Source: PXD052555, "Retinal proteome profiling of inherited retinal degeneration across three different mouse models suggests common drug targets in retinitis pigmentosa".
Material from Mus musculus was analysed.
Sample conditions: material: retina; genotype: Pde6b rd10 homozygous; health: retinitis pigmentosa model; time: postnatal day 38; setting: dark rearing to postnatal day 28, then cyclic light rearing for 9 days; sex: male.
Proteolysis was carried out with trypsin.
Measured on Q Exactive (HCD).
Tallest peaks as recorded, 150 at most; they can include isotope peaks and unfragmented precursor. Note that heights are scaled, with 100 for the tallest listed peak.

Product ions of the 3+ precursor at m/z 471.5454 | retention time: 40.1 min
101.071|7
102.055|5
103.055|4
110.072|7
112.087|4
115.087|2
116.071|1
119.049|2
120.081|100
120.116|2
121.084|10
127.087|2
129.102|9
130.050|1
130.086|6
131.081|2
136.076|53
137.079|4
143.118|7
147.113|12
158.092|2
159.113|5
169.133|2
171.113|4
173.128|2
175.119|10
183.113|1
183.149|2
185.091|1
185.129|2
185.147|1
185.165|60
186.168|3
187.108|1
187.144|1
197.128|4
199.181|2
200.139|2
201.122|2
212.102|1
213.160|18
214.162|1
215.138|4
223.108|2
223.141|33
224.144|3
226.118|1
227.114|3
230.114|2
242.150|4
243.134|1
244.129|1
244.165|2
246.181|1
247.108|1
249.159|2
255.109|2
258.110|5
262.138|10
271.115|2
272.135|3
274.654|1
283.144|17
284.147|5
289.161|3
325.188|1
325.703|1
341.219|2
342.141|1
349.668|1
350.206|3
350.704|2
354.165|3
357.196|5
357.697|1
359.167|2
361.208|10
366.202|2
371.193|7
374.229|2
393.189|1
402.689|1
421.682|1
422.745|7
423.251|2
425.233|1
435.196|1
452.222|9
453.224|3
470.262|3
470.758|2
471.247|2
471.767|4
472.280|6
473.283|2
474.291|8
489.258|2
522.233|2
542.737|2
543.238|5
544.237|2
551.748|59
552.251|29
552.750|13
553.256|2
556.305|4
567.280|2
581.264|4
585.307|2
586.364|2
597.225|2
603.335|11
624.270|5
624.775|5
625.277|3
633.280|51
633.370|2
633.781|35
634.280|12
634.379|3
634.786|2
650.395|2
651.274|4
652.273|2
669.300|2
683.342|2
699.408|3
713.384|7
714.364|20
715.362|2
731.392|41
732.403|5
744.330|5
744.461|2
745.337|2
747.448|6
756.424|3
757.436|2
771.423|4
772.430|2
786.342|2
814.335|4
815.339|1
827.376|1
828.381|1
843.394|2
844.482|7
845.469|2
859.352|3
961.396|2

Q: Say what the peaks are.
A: y1 +R at 175.119, y2 +N at 289.161, y3 +Y at 452.222, y4 +E at 581.264, y5 +Y at 744.330, y6 +D at 859.352, y8^2 +SR at 551.748, y9^2 +Y at 633.280, b5 at 669.300, b7 +YE at 961.396, y1-17 at 158.092, y2-17 at 272.135, y3-17 at 435.196, y8-18^2 at 542.737, y8-17^2 at 543.238, y9-18^2 at 624.270, a2 at 283.144, int(SRD) at 359.167, int(YSRD) at 522.233, immonium E at 102.055, immonium R-17 at 112.087, immonium F at 120.081, immonium Y at 136.076, immonium F 13C at 121.084, immonium Y 13C at 137.079, a2 13C at 284.147, y3 13C at 453.224, y8^2 13C at 552.251, y8^2 13C2 at 552.750, y8^2 13C3 at 553.256, y9-18^2 13C at 624.775, y9-18^2 13C2 at 625.277, y9^2 13C at 633.781, y9^2 13C2 at 634.280, y9^2 13C3 at 634.786, y5 13C at 745.337

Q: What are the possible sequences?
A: FYSRDYEYNR
Reliability: high, 99%
Other contenders: n/a

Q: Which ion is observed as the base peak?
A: The identity of the m/z 120.081 peak is immonium F: the immonium ion of phenylalanine.